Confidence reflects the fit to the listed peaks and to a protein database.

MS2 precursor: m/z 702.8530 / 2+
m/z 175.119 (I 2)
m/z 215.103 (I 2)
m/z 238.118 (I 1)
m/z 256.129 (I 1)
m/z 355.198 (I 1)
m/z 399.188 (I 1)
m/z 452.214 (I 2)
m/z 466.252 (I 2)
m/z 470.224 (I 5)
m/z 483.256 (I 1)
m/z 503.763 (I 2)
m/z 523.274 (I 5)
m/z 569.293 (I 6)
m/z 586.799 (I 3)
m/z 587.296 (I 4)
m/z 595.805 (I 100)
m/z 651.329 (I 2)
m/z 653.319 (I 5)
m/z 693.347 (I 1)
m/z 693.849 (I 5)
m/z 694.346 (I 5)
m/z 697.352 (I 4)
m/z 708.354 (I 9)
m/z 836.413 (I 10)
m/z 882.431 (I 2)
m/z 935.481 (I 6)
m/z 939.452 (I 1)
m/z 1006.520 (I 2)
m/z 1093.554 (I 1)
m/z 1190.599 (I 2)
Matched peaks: 595.805 is y12++, 836.413 is y8, 708.354 is y7, 935.481 is y9, 569.293 is b6, 694.346 is precursor-NH3++, 653.319 is y13++, 693.849 is precursor-H2O++, 523.274 is y5, 470.224 is b5, 587.296 is y12-NH3++, 697.352 is b7, 586.799 is y12-H2O++, 1190.599 is y12, 1006.520 is y10, 175.119 is y1, 452.214 is b5-H2O, 466.252 is y4, 503.763 is y10++, 651.329 is y6, 882.431 is b9, 215.103 is b2, 355.198 is PSAV internal, 483.256 is PSAVQ internal, 1093.554 is y11, 256.129 is PSA internal, 939.452 is b10, 238.118 is PSA-H2O internal, 399.188 is b4
Peptide matches: {"VDPSAVQGQGPGHR": 0.99}
Chemical formula: C58H93N21O20
Error: +0.6 ppm
Intensity explained: 99%
Cleavages seen: 11 of 13
Measured neutral mass: 1403.691 Da

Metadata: Experimental condition: run type: standard. The data were collected using HCD fragmentation. The peptides are synthetic standards.